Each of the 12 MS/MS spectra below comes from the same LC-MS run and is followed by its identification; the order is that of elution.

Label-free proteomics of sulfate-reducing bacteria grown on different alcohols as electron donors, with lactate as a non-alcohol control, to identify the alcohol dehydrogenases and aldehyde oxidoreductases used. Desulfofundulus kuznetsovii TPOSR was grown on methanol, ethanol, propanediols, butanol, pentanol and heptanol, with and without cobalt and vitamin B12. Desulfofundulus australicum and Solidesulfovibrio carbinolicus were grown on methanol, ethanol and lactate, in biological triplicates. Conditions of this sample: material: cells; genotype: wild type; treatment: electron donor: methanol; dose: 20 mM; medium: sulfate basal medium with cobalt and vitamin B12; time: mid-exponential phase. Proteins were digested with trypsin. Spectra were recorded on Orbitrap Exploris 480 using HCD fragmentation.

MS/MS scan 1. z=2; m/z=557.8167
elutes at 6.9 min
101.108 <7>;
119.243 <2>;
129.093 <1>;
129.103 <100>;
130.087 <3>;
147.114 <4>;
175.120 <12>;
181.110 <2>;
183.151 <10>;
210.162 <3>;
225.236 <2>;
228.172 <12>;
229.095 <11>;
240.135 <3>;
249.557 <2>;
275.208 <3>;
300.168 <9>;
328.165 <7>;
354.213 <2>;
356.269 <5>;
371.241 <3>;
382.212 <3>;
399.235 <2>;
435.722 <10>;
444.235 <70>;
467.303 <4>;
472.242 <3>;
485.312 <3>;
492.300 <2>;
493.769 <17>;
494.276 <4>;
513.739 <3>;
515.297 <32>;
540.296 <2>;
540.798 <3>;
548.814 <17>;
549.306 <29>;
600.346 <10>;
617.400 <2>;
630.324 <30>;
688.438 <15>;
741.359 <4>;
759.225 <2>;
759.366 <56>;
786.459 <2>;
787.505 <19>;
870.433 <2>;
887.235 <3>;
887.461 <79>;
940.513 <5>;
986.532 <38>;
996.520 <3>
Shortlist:
#1 KVKEDGSPVR, 0.99
Mass error: +4.1 ppm | Explained intensity: 65% | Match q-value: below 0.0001 | Measured neutral mass: 1113.619 Da | Stretches of unproven order: G6-S7, P8-V9
Ions assigned:
* 175.120 = y1+ +R
* 371.241 = y3+ +PV
* 515.297 = y5+ +GS
* 630.324 = y6+ +D
* 759.366 = y7+ +E
* 887.461 = y8+ +K
* 444.235 = y8++
* 986.532 = y9+ +V
* 493.769 = y9++
* 228.172 = b2+ +KV
* 356.269 = b3+ +K
* 485.312 = b4+ +E
* 940.513 = b9+
* 354.213 = y3-NH3+
* 741.359 = y7-H2O+
* 870.433 = y8-NH3+
* 435.722 = y8-NH3++
* 210.162 = b2-H2O+
* 467.303 = b4-H2O+
* 101.108 = a1+
* 548.814 = p-H2O++
* 549.306 = p-NH3++
* 472.242 = int. VKED
Looks chimeric with: GGNVVAVDKKK, 2+, precursor 557.84. Ions: y1+ 147.114, b3+ 229.095, y2+ 275.208, b4+ 328.165, y5+ 617.400, y6+ 688.438, y7+ 787.505

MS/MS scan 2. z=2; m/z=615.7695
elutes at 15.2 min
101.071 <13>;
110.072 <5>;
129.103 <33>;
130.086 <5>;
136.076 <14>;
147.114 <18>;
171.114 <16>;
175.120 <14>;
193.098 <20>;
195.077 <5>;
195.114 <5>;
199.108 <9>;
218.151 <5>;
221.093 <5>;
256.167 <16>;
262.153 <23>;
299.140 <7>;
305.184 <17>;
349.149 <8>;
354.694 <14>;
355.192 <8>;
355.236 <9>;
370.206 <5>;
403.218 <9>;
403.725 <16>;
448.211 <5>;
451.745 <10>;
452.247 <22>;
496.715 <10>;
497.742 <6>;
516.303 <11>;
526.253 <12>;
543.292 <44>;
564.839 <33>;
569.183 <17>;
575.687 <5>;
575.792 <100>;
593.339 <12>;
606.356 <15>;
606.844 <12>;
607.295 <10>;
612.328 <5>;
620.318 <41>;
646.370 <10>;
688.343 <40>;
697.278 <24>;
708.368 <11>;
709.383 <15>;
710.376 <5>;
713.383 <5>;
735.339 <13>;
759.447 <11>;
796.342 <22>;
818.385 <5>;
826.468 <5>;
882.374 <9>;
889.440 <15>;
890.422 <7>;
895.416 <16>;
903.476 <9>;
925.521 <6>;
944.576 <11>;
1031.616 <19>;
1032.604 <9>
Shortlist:
#1 GYQM(ox)DPANYR, 0.90
Mass error: +8.9 ppm | Explained intensity: 16% | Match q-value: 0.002 | Measured neutral mass: 1229.524 Da | Stretches of unproven order: G1-Y2, P6-Y9
Ions assigned:
* 175.120 = y1+ +R
* 620.318 = y5+
* 735.339 = y6+ +D
* 882.374 = y7+ +M(ox)
* 221.093 = b2+ +GY
* 349.149 = b3+ +Q
* 496.715 = y8-H2O++
* 193.098 = a2+
* 101.071 = Imm-Q
* 136.076 = Imm-Y
Looks chimeric with: TPSGKIEIVSAK, 2+, precursor 615.36. Ions: y1+ 147.114, b2+ 199.108, y2+ 218.151, y3+ 305.184, b7+ 713.383, b8+ 826.468, y9+ 944.576, y10+ 1031.616

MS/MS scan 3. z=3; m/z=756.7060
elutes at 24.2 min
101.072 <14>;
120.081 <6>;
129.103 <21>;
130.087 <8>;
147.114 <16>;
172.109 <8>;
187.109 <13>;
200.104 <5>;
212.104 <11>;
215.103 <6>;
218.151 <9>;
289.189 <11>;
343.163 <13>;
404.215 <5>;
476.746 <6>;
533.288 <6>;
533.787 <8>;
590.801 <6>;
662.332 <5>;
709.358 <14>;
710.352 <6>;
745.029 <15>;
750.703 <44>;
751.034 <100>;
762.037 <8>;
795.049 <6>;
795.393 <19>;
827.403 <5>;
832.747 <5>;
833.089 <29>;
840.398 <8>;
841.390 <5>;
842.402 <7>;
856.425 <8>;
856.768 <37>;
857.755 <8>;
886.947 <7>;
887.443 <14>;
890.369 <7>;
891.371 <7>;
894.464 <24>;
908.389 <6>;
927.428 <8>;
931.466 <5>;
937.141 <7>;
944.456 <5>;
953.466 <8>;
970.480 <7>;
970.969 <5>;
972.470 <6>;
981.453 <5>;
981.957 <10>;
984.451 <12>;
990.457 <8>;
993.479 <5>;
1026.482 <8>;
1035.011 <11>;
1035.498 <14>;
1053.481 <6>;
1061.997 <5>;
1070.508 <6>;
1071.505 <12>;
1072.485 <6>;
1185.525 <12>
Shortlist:
#1 QAEELRDKINSGSMSFADAAK, 0.99
Mass error: +4.8 ppm | Explained intensity: 54% | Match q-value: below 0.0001 | Measured neutral mass: 2267.096 Da | Stretches of unproven order: Q1-A2, E3-D7, K8-I9, N10-S11, S15-A17
Ions assigned:
* 147.114 = y1+ +K
* 218.151 = y2+ +A
* 289.189 = y3+ +A
* 404.215 = y4+ +D
* 709.358 = y7+ +SFA
* 840.398 = y8+ +M
* 927.428 = y9+ +S
* 984.451 = y10+ +G
* 1185.525 = y12+ +NS
* 1035.011 = y19++
* 200.104 = b2+ +QA
* 842.402 = b7+
* 990.457 = b18++
* 129.103 = y1-H2O+
* 130.087 = y1-NH3+
* 1053.481 = y11-H2O+
* 1026.482 = y19-NH3++
* 710.352 = b6-NH3+
* 953.466 = b8-NH3+
* 476.746 = b8-H2O++
* 533.288 = b9-H2O++
* 533.787 = b9-NH3++
* 590.801 = b10-NH3++
* 662.332 = b12-H2O++
* 981.453 = b18-H2O++
* 981.957 = b18-NH3++
* 101.072 = a1+
* 172.109 = a2+
* 750.703 = p-H2O+++
* 751.034 = p-NH3+++
* 120.081 = Imm-F

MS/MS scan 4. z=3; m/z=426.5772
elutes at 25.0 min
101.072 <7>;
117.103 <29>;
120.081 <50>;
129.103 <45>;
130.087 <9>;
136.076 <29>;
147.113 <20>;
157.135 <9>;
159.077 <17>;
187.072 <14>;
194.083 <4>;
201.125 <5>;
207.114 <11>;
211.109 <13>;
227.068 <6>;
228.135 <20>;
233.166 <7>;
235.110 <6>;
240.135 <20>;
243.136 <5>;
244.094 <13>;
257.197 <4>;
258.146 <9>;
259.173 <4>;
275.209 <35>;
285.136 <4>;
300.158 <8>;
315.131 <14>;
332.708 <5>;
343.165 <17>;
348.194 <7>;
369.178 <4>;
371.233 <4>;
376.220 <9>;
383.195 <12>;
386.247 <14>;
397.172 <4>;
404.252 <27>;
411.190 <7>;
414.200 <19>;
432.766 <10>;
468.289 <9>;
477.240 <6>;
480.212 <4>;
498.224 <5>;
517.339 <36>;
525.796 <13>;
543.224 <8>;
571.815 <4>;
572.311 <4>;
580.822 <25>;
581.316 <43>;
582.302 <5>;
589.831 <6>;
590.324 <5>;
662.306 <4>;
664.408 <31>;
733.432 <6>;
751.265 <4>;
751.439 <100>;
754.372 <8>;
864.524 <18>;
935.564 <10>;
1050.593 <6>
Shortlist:
#1 VQDAISFIEKK, 0.99
Mass error: +5.5 ppm | Explained intensity: 82% | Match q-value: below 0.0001 | Measured neutral mass: 1276.710 Da | Stretches of unproven order: none
Ions assigned:
* 147.113 = y1+ +K
* 275.209 = y2+ +K
* 404.252 = y3+ +E
* 517.339 = y4+ +I
* 259.173 = y4++
* 664.408 = y5+ +F
* 332.708 = y5++
* 751.439 = y6+ +S
* 376.220 = y6++
* 864.524 = y7+ +I
* 432.766 = y7++
* 935.564 = y8+ +A
* 468.289 = y8++
* 1050.593 = y9+ +D
* 525.796 = y9++
* 589.831 = y10++ +Q
* 228.135 = b2+ +VQ
* 343.165 = b3+ +D
* 414.200 = b4+ +A
* 129.103 = y1-H2O+
* 130.087 = y1-NH3+
* 257.197 = y2-H2O+
* 386.247 = y3-H2O+
* 733.432 = y6-H2O+
* 580.822 = y10-H2O++
* 581.316 = y10-NH3++
* 211.109 = b2-NH3+
* 397.172 = b4-NH3+
* 159.077 = int. DA-CO
* 187.072 = int. DA
* 201.125 = int. IS
* 207.114 = int. SF-CO
* 235.110 = int. SF
* 240.135 = int. EK-H2O
* 243.136 = int. IE
* 244.094 = int. QD
* 258.146 = int. EK
* 300.158 = int. DAI
* 315.131 = int. QDA
* 348.194 = int. ISF
* 371.233 = int. IEK
* 477.240 = int. SFIE
* 101.072 = Imm-Q
* 120.081 = Imm-F

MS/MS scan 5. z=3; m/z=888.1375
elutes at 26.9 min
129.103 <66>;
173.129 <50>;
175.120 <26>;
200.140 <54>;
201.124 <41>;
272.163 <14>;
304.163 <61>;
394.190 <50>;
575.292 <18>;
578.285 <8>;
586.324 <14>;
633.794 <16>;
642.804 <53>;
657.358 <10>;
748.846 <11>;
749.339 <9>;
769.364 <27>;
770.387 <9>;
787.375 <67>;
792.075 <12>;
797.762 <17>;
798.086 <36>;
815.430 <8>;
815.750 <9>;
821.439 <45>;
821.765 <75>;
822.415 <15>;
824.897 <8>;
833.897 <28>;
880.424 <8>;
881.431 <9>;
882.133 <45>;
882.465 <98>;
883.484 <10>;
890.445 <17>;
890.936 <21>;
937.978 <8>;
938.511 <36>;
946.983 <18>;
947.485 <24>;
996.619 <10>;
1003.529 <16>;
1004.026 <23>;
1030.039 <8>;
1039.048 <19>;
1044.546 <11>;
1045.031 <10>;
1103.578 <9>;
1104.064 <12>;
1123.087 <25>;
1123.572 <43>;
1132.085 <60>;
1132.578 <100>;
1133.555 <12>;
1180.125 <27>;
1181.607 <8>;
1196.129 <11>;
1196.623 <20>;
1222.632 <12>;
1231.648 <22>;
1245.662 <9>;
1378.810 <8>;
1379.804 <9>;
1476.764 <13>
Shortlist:
#1 TVAKGEALLLGLPDERPDPDRDER, 0.99
Mass error: +6.9 ppm | Explained intensity: 75% | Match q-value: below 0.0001 | Measured neutral mass: 2661.391 Da | Stretches of unproven order: T1-V2, G11-L12, P13-D14, R16-D18, P19-D20, R21-D22
Ions assigned:
* 175.120 = y1+ +R
* 304.163 = y2+ +E
* 575.292 = y4+ +RD
* 787.375 = y6+ +PD
* 394.190 = y6++
* 578.285 = y9++ +RPD
* 642.804 = y10++ +E
* 748.846 = y12++ +PD
* 833.897 = y14++ +GL
* 890.445 = y15++ +L
* 946.983 = y16++ +L
* 1003.529 = y17++ +L
* 1039.048 = y18++ +A
* 1103.578 = y19++ +E
* 1132.085 = y20++ +G
* 1196.129 = y21++ +K
* 1231.648 = y22++ +A
* 201.124 = b2+ +TV
* 272.163 = b3+ +A
* 586.324 = b6+ +KGE
* 657.358 = b7+ +A
* 996.619 = b10+ +LLL
* 1378.810 = b14+
* 938.511 = b18++
* 1044.546 = b20++ +PD
* 1180.125 = b22++ +RD
* 769.364 = y6-H2O+
* 633.794 = y10-H2O++
* 824.897 = y14-H2O++
* 881.431 = y15-H2O++
* 937.978 = y16-H2O++
* 1030.039 = y18-H2O++
* 1123.087 = y20-H2O++
* 1123.572 = y20-NH3++
* 1222.632 = y22-H2O++
* 173.129 = a2+
* 882.133 = p-H2O+++
* 882.465 = p-NH3+++
* 200.140 = int. AK
* 947.485 = y16++ isotope
* 1004.026 = y17++ isotope
* 1132.578 = y20++ isotope
* 1196.623 = y21++ isotope
* 1379.804 = b14+ isotope

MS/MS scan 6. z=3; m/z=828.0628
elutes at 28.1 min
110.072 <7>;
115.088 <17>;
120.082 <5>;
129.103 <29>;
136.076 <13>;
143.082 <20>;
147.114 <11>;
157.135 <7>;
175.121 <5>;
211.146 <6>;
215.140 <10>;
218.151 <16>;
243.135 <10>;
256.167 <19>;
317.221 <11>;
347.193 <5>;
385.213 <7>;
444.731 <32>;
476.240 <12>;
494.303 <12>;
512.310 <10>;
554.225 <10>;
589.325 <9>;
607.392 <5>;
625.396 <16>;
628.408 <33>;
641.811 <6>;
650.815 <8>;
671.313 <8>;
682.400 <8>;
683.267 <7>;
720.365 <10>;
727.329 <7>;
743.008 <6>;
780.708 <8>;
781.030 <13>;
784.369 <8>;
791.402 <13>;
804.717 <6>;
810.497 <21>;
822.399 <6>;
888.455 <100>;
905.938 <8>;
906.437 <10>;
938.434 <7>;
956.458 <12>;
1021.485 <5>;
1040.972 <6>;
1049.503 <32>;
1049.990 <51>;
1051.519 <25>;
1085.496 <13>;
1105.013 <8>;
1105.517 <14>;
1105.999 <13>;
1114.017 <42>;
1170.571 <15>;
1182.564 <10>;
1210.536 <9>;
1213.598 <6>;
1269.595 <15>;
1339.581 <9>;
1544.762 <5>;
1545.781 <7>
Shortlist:
#1 AAIEGETHEFKSMYPAMIEEAK, 0.99
Mass error: +4.4 ppm | Explained intensity: 69% | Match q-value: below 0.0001 | Measured neutral mass: 2481.167 Da | Stretches of unproven order: G5-E6, H8-E9
Ions assigned:
* 147.114 = y1+ +K
* 218.151 = y2+ +A
* 347.193 = y3+ +E
* 476.240 = y4+ +E
* 589.325 = y5+ +I
* 720.365 = y6+ +M
* 791.402 = y7+ +A
* 888.455 = y8+ +P
* 444.731 = y8++
* 1051.519 = y9+ +Y
* 1182.564 = y10+ +M
* 1269.595 = y11+ +S
* 1544.762 = y13+ +FK
* 905.938 = y15++ +HE
* 956.458 = y16++ +T
* 1049.503 = y18++ +GE
* 1114.017 = y19++ +E
* 743.008 = y19+++
* 1170.571 = y20++ +I
* 780.708 = y20+++
* 143.082 = b2+ +AA
* 256.167 = b3+ +I
* 385.213 = b4+ +E
* 938.434 = b9+
* 1085.496 = b10+ +F
* 1213.598 = b11+ +K
* 650.815 = b12++ +S
* 129.103 = y1-H2O+
* 1040.972 = y18-NH3++
* 1105.013 = y19-H2O++
* 641.811 = b12-H2O++
* 115.088 = a2+
* 822.399 = p-NH3+++
* 215.140 = int. IE-CO
* 243.135 = int. IE
* 671.313 = int. PAMIEE
* 110.072 = Imm-H
* 120.082 = Imm-F
* 136.076 = Imm-Y
* 906.437 = y15++ isotope
* 1105.517 = y19-H2O++ isotope

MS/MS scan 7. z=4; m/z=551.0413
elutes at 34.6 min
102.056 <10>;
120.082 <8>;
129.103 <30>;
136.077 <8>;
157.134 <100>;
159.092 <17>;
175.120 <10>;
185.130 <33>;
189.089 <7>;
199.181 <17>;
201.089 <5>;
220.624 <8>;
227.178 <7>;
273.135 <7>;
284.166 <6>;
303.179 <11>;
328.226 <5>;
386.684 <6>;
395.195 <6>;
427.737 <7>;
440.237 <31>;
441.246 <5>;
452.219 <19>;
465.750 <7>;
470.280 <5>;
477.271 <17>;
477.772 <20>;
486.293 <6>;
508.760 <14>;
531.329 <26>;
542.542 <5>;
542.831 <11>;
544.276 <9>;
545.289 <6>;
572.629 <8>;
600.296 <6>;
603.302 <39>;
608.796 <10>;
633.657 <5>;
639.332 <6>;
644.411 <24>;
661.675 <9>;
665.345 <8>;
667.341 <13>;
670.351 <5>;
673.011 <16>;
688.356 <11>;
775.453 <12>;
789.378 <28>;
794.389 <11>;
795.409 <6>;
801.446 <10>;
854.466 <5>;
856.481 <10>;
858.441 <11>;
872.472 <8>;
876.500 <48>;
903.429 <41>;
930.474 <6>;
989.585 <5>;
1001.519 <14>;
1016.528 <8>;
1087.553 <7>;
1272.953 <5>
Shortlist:
#1 ALTSLKEEIEAINWYHQR, 0.99
Mass error: +3.8 ppm | Explained intensity: 59% | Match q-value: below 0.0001 | Measured neutral mass: 2200.136 Da | Stretches of unproven order: A1-L2, S4-L5
Ions assigned:
* 175.120 = y1+ +R
* 303.179 = y2+ +Q
* 440.237 = y3+ +H
* 220.624 = y3++
* 603.302 = y4+ +Y
* 789.378 = y5+ +W
* 395.195 = y5++
* 903.429 = y6+ +N
* 452.219 = y6++
* 1016.528 = y7+ +I
* 508.760 = y7++
* 1087.553 = y8+ +A
* 544.276 = y8++
* 608.796 = y9++ +E
* 665.345 = y10++ +I
* 794.389 = y12++ +EE
* 858.441 = y13++ +K
* 572.629 = y13+++
* 639.332 = y15+++ +SL
* 673.011 = y16+++ +T
* 185.130 = b2+ +AL
* 486.293 = b5+ +TSL
* 872.472 = b8+ +KEE
* 633.657 = b16+++
* 386.684 = y5-NH3++
* 600.296 = y9-NH3++
* 854.466 = b8-H2O+
* 427.737 = b8-H2O++
* 157.134 = a2+
* 189.089 = int. TS
* 201.089 = int. EA
* 102.056 = Imm-E
* 136.077 = Imm-Y
* 159.092 = Imm-W
Looks chimeric with: LLTMLGVTVR, 2+, precursor 551.84. Ions: b2+ 227.178, b3+ 328.226, y5+ 531.329, y6+ 644.411, y7+ 775.453, y8+ 876.500, y9+ 989.585

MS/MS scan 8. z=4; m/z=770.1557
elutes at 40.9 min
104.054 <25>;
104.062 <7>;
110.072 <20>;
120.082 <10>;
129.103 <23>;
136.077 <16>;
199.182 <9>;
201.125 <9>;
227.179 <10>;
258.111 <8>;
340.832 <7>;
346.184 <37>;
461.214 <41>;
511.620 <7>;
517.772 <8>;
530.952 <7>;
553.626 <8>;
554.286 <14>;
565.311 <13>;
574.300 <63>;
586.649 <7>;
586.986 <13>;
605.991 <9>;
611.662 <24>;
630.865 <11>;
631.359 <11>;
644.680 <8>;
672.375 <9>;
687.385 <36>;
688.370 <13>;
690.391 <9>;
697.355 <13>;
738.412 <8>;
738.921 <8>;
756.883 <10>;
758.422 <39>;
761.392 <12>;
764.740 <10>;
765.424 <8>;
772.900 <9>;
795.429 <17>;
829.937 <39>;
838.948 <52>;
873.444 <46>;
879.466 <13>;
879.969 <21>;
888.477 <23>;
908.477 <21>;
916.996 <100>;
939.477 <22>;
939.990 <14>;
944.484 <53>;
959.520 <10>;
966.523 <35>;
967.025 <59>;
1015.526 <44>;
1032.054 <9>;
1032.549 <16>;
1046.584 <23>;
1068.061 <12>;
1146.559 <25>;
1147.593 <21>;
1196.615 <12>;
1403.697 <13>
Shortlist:
#1 ARPLSGDHLSILTNGGSVGVMAADALLDGGGR, 0.99
Mass error: +6.9 ppm | Explained intensity: 75% | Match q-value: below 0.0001 | Measured neutral mass: 3076.594 Da | Stretches of unproven order: A1-D7, H8-S10, T13-N14, G29-R32
Ions assigned:
* 346.184 = y4+
* 461.214 = y5+ +D
* 574.300 = y6+ +L
* 687.385 = y7+ +L
* 758.422 = y8+ +A
* 873.444 = y9+ +D
* 944.484 = y10+ +A
* 1015.526 = y11+ +A
* 1146.559 = y12+ +M
* 697.355 = b7+
* 517.772 = b10++ +HLS
* 630.865 = b12++ +IL
* 738.412 = b14++ +TN
* 511.620 = b15+++ +G
* 795.429 = b16++ +G
* 838.948 = b17++ +S
* 888.477 = b18++ +V
* 916.996 = b19++ +G
* 611.662 = b19+++
* 966.523 = b20++ +V
* 644.680 = b20+++
* 1032.054 = b21++ +M
* 688.370 = b21+++
* 565.311 = b6-NH3+
* 672.375 = b13-H2O++
* 829.937 = b17-H2O++
* 879.466 = b18-H2O++
* 879.969 = b18-NH3++
* 908.477 = b19-NH3++
* 199.182 = int. IL-CO
* 201.125 = int. LS
* 227.179 = int. IL
* 258.111 = int. AAD
* 104.054 = Imm-M
* 110.072 = Imm-H
* 967.025 = b20++ isotope
* 1032.549 = b21++ isotope

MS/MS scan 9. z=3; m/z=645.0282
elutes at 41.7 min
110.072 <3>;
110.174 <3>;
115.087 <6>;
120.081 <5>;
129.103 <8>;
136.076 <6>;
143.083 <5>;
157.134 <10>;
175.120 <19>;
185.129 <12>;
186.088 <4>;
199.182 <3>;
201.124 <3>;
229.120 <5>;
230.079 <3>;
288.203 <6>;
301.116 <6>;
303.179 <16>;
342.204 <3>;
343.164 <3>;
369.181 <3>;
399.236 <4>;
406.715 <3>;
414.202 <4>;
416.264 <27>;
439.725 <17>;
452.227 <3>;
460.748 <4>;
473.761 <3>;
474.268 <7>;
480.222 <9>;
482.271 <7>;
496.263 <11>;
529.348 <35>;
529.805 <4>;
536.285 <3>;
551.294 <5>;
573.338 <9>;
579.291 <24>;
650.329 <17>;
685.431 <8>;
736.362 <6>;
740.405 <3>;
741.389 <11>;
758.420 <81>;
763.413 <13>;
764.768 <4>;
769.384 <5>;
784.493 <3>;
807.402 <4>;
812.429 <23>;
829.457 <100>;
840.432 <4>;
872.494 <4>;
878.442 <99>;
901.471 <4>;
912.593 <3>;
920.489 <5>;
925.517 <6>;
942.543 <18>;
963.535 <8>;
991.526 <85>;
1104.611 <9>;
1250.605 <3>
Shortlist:
#1 AAAEHVALDLLANDLLQR, 0.99
Mass error: +10.3 ppm | Explained intensity: 85% | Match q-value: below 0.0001 | Measured neutral mass: 1932.063 Da | Stretches of unproven order: A3-E4, N13-D14
Ions assigned:
* 175.120 = y1+ +R
* 303.179 = y2+ +Q
* 416.264 = y3+ +L
* 529.348 = y4+ +L
* 758.420 = y6+ +ND
* 829.457 = y7+ +A
* 942.543 = y8+ +L
* 143.083 = b2+ +AA
* 343.164 = b4+ +AE
* 480.222 = b5+ +H
* 579.291 = b6+ +V
* 650.329 = b7+ +A
* 763.413 = b8+ +L
* 878.442 = b9+ +D
* 439.725 = b9++
* 991.526 = b10+ +L
* 496.263 = b10++
* 1104.611 = b11+ +L
* 399.236 = y3-NH3+
* 740.405 = y6-H2O+
* 741.389 = y6-NH3+
* 812.429 = y7-NH3+
* 406.715 = y7-NH3++
* 925.517 = y8-NH3+
* 115.087 = a2+
* 452.227 = a5+
* 551.294 = a6+
* 963.535 = a10+
* 157.134 = int. AL-CO
* 185.129 = int. AL
* 186.088 = int. AN
* 201.124 = int. LD-CO
* 229.120 = int. LD
* 230.079 = int. ND
* 301.116 = int. AND
* 342.204 = int. LDL
* 414.202 = int. LAND
* 110.072 = Imm-H
Looks chimeric with: KTEELQTAYDALVADLR, 3+, precursor 646.01. Ions: y2+ 288.203, y4+ 474.268, y5+ 573.338, y8+ 872.494, b8+ 901.471

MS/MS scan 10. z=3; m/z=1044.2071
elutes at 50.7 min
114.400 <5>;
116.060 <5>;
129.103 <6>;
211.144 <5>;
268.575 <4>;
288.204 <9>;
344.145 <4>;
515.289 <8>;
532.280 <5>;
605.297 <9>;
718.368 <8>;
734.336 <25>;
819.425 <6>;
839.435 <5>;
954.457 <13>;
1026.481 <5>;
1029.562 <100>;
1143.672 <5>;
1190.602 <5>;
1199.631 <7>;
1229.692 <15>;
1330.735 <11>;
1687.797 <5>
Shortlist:
#1 LAEAGYEPGQNLTLDDLTSLPLTSVEDLR, 0.90
Mass error: +8.8 ppm | Explained intensity: 80% | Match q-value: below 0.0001 | Measured neutral mass: 3129.599 Da | Stretches of unproven order: L1-Y6, P8-D16, S19-L20, P21-L22, S24-V25, E26-D27, L28-R29
Ions assigned:
* 288.204 = y2+ +LR
* 532.280 = y4+ +ED
* 718.368 = y6+ +SV
* 819.425 = y7+ +T
* 1029.562 = y9+ +PL
* 515.289 = y9++
* 1229.692 = y11+ +SL
* 1330.735 = y12+ +T
* 605.297 = b6+
* 734.336 = b7+ +E
* 1687.797 = b16+
* 1190.602 = y22-NH3++
* 211.144 = int. LP
* 344.145 = int. LDD

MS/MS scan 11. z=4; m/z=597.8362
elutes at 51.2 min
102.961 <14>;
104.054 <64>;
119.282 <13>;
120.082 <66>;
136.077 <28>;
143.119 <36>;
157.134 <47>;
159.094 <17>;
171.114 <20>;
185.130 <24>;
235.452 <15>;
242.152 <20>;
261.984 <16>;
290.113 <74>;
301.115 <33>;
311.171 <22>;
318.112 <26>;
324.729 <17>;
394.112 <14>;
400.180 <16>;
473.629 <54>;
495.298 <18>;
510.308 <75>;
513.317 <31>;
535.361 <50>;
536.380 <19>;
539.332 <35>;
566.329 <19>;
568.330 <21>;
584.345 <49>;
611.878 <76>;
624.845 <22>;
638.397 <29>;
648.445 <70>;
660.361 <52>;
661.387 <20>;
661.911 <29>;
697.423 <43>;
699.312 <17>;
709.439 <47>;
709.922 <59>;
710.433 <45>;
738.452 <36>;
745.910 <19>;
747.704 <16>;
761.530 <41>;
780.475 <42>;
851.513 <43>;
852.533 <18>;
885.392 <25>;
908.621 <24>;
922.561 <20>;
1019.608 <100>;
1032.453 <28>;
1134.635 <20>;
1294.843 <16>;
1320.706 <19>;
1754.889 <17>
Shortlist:
#1 IASAVAALMAAVANDPAAAAVLAAHK, 0.99
Mass error: +6.8 ppm | Explained intensity: 42% | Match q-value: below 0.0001 | Measured neutral mass: 2387.316 Da | Stretches of unproven order: I1-A2, S3-A7, M9-V12, L22-K26
Ions assigned:
* 539.332 = y5+
* 638.397 = y6+ +V
* 709.439 = y7+ +A
* 780.475 = y8+ +A
* 851.513 = y9+ +A
* 922.561 = y10+ +A
* 1019.608 = y11+ +P
* 510.308 = y11++
* 1134.635 = y12+ +D
* 624.845 = y13++ +N
* 660.361 = y14++ +A
* 185.130 = b2+ +IA
* 584.345 = b7+
* 697.423 = b8+ +L
* 495.298 = b6-H2O+
* 566.329 = b7-H2O+
* 157.134 = a2+
* 242.152 = int. AVA
* 301.115 = int. AND
* 311.171 = int. PAAA
* 104.054 = Imm-M

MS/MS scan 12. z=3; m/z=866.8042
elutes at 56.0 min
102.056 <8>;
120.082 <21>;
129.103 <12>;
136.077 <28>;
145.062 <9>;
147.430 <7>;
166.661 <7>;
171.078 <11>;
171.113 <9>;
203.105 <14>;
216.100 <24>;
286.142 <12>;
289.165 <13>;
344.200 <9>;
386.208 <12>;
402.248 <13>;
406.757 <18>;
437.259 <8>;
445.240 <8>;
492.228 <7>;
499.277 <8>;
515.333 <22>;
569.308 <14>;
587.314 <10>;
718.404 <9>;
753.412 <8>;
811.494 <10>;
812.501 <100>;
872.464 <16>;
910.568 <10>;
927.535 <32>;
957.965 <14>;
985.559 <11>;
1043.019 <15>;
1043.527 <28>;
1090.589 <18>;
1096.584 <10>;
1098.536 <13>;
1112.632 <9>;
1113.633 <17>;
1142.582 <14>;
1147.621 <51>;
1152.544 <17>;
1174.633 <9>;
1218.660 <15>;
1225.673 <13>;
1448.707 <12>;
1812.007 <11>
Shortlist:
#1 TTTTSLLATIFTEAGYDPTVIIGGR, 0.90
Mass error: +12.3 ppm | Explained intensity: 54% | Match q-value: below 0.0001 | Measured neutral mass: 2597.391 Da | Stretches of unproven order: T3-S5, A8-E13, P18-V20, G23-R25
Ions assigned:
* 289.165 = y3+ +GGR
* 402.248 = y4+ +I
* 515.333 = y5+ +I
* 812.501 = y8+ +PTV
* 406.757 = y8++
* 927.535 = y9+ +D
* 1090.589 = y10+ +Y
* 1147.621 = y11+ +G
* 1218.660 = y12+ +A
* 203.105 = b2+ +TT
* 492.228 = b5+ +TTS
* 718.404 = b7+ +LL
* 286.142 = b3-H2O+
* 587.314 = b6-H2O+
* 985.559 = b10-H2O+
* 171.113 = int. IG
* 102.056 = Imm-E
* 120.082 = Imm-F
* 136.077 = Imm-Y